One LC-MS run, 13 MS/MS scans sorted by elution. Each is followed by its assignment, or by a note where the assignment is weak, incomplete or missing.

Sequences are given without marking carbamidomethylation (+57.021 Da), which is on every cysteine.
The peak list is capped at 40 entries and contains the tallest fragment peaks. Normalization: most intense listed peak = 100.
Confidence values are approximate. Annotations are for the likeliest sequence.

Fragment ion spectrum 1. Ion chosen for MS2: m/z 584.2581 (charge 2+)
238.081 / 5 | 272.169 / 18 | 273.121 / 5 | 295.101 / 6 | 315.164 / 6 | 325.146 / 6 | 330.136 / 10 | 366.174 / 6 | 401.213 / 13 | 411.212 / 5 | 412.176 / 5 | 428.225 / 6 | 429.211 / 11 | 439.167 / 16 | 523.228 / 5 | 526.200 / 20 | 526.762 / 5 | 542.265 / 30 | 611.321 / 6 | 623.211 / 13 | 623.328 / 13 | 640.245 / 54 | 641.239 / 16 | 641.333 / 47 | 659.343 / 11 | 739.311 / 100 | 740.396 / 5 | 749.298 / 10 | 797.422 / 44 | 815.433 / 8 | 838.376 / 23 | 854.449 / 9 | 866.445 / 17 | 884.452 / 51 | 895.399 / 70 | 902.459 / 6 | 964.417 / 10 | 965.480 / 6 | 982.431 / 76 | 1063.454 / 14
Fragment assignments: 272.169 y2+; 273.121 b3+; 315.164 internal ASGV; 330.136 b4+; 401.213 a5+; 412.176 b5-NH3+; 428.225 y4-H3PO4+; 429.211 b5+; 439.167 y3+; 526.200 y4+; 542.265 y5-H3PO4+; 623.211 y5-NH3+; 640.245 y5+; 641.333 y6-H3PO4+; 739.311 y6+; 740.396 y7-H3PO4+; 797.422 y8-H3PO4+; 838.376 y7+; 884.452 y9-H3PO4+; 895.399 y8+; 964.417 y9-H2O+; 982.431 y9+
Plausible peptides:
#1 NASGVVNSS(ph)PR	high
Elemental formula: C43H75N16O20P | Backbone bonds with an ion: 8 of 10 | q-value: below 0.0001

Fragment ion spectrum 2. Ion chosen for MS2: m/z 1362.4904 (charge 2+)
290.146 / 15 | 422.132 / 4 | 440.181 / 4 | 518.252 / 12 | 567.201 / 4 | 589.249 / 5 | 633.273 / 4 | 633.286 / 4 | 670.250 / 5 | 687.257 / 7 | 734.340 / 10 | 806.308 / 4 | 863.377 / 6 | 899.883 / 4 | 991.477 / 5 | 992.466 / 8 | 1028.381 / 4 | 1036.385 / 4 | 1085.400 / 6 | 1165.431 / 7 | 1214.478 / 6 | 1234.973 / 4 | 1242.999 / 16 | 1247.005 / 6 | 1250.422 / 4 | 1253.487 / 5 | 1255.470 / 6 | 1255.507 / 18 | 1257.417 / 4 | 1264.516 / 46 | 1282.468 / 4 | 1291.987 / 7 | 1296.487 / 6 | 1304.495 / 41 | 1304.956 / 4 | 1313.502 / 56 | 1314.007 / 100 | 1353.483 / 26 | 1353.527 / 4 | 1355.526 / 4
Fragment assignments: 290.146 y2+; 440.181 b5-H2O+; 518.252 y4+; 633.286 y5+; 687.257 b8+; 734.340 y6+; 806.308 b9-H2O+; 863.377 y7+; 991.477 y8+; 1036.385 b11-H2O+; 1165.431 b12-H2O+; 1255.470 y10-H2O+; 1313.502 precursor-H3PO4++; 1314.007 precursor-H3PO4++ M+1; 1353.483 precursor-H2O++; 1353.527 b14-H3PO4+
Plausible peptides:
#1 EGEAAGGDHETES(ph)TS(ph)DKETDIDDR	very low
#2 EGEAAGGDHET(ph)ESTS(ph)DKETDIDDR	very low
#3 EGEAAGGDHETEST(ph)S(ph)DKETDIDDR	very low
The site of the modification is ambiguous.

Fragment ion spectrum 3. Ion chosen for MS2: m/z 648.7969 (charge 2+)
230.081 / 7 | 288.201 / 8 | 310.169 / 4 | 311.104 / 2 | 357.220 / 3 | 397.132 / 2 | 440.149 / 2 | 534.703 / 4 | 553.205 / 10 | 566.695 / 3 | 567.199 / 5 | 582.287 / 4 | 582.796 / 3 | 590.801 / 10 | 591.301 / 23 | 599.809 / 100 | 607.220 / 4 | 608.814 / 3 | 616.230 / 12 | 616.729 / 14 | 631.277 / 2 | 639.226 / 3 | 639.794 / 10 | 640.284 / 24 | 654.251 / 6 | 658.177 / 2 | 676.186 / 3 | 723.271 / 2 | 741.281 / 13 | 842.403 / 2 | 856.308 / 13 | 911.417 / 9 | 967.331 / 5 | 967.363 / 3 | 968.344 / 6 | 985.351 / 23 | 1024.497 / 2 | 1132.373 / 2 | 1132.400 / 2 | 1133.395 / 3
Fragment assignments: 288.201 y2+; 357.220 y3-H3PO4+; 553.205 y4-NH3+; 599.809 precursor-H3PO4++; 639.794 precursor-H2O++; 640.284 precursor-NH3++; 842.403 b7+; 911.417 b8-H3PO4+; 1024.497 b9-H3PO4+
Plausible peptides:
#1 QALEREDS(ph)IR	fairly high
Elemental formula: C49H86N17O22P | Backbone bonds with an ion: 2 of 9 | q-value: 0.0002

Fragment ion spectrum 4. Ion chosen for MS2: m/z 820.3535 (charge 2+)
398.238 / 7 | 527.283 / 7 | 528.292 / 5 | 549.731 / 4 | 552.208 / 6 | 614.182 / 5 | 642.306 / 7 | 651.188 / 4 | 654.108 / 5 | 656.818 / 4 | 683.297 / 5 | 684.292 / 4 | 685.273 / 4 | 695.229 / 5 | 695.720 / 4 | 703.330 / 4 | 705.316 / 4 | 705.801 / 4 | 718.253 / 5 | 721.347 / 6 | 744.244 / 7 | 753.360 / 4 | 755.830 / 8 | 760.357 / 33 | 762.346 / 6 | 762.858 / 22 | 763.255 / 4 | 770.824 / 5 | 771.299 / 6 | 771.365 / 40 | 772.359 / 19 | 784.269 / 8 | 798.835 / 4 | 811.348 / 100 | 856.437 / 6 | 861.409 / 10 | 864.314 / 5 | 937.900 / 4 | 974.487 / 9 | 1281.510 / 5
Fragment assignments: 398.238 y4+; 527.283 y5+; 642.306 y6+; 705.316 y12++; 755.830 y13++; 771.365 precursor-H3PO4++; 784.269 b6+; 811.348 precursor-H2O++; 856.437 y8+; 1281.510 y11+
Plausible peptides:
#1 ETKS(ph)EETLDEGPPK	high
Elemental formula: C65H107N16O31P | Backbone bonds with an ion: 7 of 13

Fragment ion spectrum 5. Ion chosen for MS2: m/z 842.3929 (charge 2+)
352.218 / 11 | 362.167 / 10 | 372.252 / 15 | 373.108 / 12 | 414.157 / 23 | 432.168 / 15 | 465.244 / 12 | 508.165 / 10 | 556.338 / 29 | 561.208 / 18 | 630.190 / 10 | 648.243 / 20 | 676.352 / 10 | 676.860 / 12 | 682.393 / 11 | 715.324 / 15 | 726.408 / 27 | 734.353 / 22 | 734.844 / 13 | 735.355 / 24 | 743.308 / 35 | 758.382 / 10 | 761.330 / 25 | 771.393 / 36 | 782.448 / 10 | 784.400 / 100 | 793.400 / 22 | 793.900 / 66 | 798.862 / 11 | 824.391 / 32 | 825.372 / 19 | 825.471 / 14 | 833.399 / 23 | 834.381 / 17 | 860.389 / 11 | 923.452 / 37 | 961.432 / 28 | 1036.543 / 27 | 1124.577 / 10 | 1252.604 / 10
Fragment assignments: 372.252 y3+; 414.157 b4-H2O+; 432.168 b4+; 556.338 y5+; 561.208 b5+; 648.243 b6+; 726.408 y7-H3PO4+; 734.353 y13++; 743.308 b7-H2O+; 761.330 b7+; 793.400 precursor-H3PO4++; 798.862 y14++; 824.391 y7+; 825.471 y8-H3PO4+; 833.399 precursor-H2O++; 860.389 b8+; 923.452 y8+; 961.432 b9+; 1036.543 y9+; 1252.604 y11+
Plausible peptides:
#1 SESQESLVTS(ph)PSKPK	fairly high
Elemental formula: C67H115N18O30P | Backbone bonds with an ion: 10 of 14 | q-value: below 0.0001

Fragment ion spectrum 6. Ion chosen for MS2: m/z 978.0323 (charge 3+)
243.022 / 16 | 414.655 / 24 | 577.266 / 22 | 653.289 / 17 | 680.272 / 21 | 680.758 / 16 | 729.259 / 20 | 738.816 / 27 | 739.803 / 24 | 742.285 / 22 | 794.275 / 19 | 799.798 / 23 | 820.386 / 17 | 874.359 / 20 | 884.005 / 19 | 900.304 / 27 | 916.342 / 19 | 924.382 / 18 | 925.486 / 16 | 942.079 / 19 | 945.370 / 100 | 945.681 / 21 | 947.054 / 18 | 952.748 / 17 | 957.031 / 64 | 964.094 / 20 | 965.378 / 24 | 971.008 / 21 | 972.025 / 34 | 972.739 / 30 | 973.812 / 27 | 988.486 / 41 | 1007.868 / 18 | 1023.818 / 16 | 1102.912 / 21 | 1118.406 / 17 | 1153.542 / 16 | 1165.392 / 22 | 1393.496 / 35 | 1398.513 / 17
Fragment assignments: 414.655 b7++; 680.272 y12++; 729.259 y13-NH3++; 945.370 precursor-H3PO4+++; 972.025 precursor-H2O+++; 1007.868 b17-H3PO4++; 1393.496 b24++
Plausible peptides:
#1 M(ox)HDGELEEQEEDDEKS(ph)DSEGGDLDK	very low
#2 M(ox)HDGELEEQEEDDEKSDS(ph)EGGDLDK	very low
The site of the modification is ambiguous.

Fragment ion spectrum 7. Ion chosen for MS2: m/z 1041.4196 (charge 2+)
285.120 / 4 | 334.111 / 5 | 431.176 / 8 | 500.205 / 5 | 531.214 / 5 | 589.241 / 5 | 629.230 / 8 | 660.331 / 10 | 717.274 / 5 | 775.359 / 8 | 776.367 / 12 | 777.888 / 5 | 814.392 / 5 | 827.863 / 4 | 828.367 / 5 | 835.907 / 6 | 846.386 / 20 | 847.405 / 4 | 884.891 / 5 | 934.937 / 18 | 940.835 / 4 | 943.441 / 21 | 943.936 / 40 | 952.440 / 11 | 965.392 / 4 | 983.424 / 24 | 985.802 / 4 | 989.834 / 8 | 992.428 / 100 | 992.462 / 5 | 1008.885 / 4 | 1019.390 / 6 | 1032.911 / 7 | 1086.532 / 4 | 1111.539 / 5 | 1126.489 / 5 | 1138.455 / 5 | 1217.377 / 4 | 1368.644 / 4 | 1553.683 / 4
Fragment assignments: 431.176 b4+; 500.205 b5-H3PO4+; 629.230 b6-H3PO4+; 660.331 y5+; 775.359 y6+; 846.386 y7+; 992.428 precursor-H3PO4++; 1032.911 precursor-NH3++; 1126.489 y9+; 1138.455 b10-H3PO4+; 1553.683 y13-H3PO4+
Plausible peptides:
#1 TDDVS(ph)EKTS(ph)LADQEEVR	low
#2 TDDVSEKT(ph)S(ph)LADQEEVR	very low
#3 TDDVS(ph)EKT(ph)SLADQEEVR	very low
The site of the modification is ambiguous.

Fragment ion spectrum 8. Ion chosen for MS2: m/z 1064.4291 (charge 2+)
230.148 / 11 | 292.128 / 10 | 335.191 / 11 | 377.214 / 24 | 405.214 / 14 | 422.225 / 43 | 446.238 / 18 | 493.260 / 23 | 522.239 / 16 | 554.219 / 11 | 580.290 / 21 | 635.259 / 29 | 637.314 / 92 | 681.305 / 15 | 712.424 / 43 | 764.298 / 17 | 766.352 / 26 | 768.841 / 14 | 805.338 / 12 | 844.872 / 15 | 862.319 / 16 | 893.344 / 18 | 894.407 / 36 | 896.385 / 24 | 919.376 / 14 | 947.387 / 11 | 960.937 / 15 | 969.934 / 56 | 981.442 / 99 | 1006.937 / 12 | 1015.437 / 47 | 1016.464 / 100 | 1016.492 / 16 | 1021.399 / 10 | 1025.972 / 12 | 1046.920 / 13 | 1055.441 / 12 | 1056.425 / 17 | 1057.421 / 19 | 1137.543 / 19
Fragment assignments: 230.148 y2-H2O+; 292.128 b3+; 335.191 y3+; 377.214 a4+; 405.214 b4+; 422.225 y4+; 493.260 y5+; 580.290 y6+; 637.314 y7+; 766.352 y8+; 862.319 y17++; 893.344 b9-H3PO4+; 894.407 y9+; 947.387 y19++; 981.442 y10+; 1015.437 precursor-H3PO4++; 1055.441 precursor-H2O++; 1137.543 y12+
Plausible peptides:
#1 FSGISGCS(ph)DGVSQEGSASSTK	medium
#2 FSGIS(ph)GCSDGVSQEGSASSTK	very low
The site of the modification is ambiguous.

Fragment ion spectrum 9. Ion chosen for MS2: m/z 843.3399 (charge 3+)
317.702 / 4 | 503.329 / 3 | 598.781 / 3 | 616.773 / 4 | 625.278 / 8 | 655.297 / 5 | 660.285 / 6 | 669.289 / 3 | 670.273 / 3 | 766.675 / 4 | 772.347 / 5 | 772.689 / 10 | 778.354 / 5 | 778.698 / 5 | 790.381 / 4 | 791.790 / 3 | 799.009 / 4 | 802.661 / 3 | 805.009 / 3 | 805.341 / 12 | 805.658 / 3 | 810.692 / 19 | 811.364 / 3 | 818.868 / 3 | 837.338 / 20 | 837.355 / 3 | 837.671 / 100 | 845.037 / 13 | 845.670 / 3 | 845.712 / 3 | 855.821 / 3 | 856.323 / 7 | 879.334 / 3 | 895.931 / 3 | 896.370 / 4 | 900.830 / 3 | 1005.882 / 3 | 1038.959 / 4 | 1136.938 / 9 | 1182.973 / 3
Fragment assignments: 503.329 y4+; 810.692 precursor-H3PO4+++; 837.338 precursor-H2O+++; 837.671 precursor-NH3+++; 855.821 y13++
Plausible peptides:
#1 QKDFDIAEQNES(ph)S(ph)DEESLRK	low
#2 QKDFDIAEQNESS(ph)DEES(ph)LRK	very low
#3 QKDFDIAEQNES(ph)SDEES(ph)LRK	very low
The site of the modification is ambiguous.

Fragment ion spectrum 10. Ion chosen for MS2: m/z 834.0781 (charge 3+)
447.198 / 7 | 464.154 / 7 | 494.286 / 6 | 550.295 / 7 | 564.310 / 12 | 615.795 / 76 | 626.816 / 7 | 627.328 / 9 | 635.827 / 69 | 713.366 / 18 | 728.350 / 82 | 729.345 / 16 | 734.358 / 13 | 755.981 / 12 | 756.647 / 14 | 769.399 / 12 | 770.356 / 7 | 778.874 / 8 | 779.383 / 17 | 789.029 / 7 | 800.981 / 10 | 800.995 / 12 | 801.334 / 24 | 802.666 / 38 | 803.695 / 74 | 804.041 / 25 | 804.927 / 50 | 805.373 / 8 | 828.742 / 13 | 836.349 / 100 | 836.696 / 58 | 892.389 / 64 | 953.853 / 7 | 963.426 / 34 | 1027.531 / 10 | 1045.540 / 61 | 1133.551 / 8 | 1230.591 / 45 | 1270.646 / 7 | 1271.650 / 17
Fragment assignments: 564.310 internal PQPGLA; 615.795 y11++; 626.816 b13-H2O++; 635.827 b13++; 728.350 y13++; 734.358 b8+; 769.399 b16++; 770.356 y14-NH3++; 778.874 y14++; 804.927 b17++; 892.389 y7+; 963.426 y8+; 1027.531 b11-H2O+; 1045.540 b11+; 1230.591 y11+; 1270.646 b13+
Plausible peptides:
#1 APQAGAHTPLTPQPGLAPQQQS(ph)PK	fairly high
Elemental formula: C106H171N32O36P | Backbone bonds with an ion: 6 of 23 | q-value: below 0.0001

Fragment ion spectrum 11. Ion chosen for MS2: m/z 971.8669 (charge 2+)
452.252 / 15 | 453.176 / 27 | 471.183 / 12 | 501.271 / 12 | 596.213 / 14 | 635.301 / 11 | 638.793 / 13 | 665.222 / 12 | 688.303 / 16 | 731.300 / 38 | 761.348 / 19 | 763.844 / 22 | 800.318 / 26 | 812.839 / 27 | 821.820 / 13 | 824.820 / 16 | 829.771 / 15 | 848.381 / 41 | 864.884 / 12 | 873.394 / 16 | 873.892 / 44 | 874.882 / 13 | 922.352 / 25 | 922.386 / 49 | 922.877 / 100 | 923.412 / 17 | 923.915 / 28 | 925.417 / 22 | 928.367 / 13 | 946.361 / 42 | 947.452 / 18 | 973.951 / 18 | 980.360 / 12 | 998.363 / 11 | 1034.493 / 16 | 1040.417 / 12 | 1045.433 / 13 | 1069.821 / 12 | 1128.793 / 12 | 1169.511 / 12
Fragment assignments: 453.176 b4-H3PO4+; 635.301 y7+; 731.300 y15-H3PO4++; 761.348 y9-H3PO4+; 800.318 b7-H3PO4+; 812.839 y16-H3PO4++; 848.381 y10-H3PO4+; 922.877 precursor-H3PO4++; 928.367 y10-H2O+; 946.361 y10+; 947.452 y11-H3PO4+; 1034.493 y12-H3PO4+; 1045.433 y11+
Plausible peptides:
#1 GYYS(ph)PYSVSGS(ph)GSTAGSR	low
#2 GYYS(ph)PYSVSGSGSTAGS(ph)R	very low
#3 GYYS(ph)PYSVSGSGS(ph)TAGSR	very low
#4 GYYS(ph)PYSVSGSGST(ph)AGSR	very low
The site of the modification is ambiguous.

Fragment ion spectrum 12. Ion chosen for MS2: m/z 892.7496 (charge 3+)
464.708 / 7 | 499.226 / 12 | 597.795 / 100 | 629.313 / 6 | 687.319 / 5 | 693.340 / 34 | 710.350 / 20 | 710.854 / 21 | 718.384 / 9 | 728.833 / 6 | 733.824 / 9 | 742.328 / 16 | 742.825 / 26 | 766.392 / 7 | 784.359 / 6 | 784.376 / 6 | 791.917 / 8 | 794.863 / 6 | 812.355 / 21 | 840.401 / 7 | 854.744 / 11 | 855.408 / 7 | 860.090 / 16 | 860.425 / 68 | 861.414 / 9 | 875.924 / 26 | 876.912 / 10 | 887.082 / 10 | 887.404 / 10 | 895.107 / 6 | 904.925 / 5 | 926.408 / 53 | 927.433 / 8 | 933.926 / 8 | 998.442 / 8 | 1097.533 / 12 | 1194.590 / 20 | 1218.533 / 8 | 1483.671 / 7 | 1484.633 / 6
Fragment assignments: 499.226 y9++; 812.355 y23+++; 840.401 b16++; 860.090 precursor-H3PO4+++; 861.414 y16++; 875.924 b17++; 887.082 precursor-NH3+++; 904.925 y17++; 926.408 y8+
Plausible peptides:
#1 LKPS(ph)ASFGSPVQSEALAPDSMSHPR	very low
#2 LKPSAS(ph)FGSPVQSEALAPDSMSHPR	very low
#3 LKPSASFGS(ph)PVQSEALAPDSMSHPR	very low
The site of the modification is ambiguous.

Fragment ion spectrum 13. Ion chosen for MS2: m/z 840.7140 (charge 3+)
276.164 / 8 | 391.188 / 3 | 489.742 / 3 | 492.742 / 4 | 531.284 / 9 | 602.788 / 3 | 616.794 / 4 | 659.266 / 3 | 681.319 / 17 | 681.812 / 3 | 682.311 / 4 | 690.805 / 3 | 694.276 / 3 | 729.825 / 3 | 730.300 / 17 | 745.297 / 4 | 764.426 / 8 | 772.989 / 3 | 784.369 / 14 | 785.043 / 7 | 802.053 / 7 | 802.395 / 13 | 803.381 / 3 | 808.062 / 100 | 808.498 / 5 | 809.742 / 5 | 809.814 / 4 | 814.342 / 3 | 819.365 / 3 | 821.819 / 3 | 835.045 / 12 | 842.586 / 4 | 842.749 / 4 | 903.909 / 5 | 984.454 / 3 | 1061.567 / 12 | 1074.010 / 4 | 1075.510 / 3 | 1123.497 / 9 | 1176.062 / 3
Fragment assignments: 276.164 y2+; 391.188 y3+; 492.742 b10-H3PO4++; 531.284 y9++; 616.794 b12-H3PO4++; 681.319 b13-H3PO4++; 729.825 b14-H3PO4++; 730.300 b13++; 764.426 y6+; 808.062 precursor-H3PO4+++; 814.342 b15++; 835.045 precursor-NH3+++; 984.454 b10-H3PO4+; 1061.567 y9+; 1074.010 b20-H3PO4++
Plausible peptides:
#1 VS(ph)GQGLHEGHTFEPAEFIIDTR	medium
#2 VSGQGLHEGHT(ph)FEPAEFIIDTR	very low
The site of the modification is ambiguous.

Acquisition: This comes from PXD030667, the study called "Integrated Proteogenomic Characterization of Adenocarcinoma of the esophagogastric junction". Sample: Homo sapiens. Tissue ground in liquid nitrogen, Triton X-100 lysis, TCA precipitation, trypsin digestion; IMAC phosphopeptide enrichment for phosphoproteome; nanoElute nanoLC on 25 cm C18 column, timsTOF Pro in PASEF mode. The peptides result from digestion with trypsin.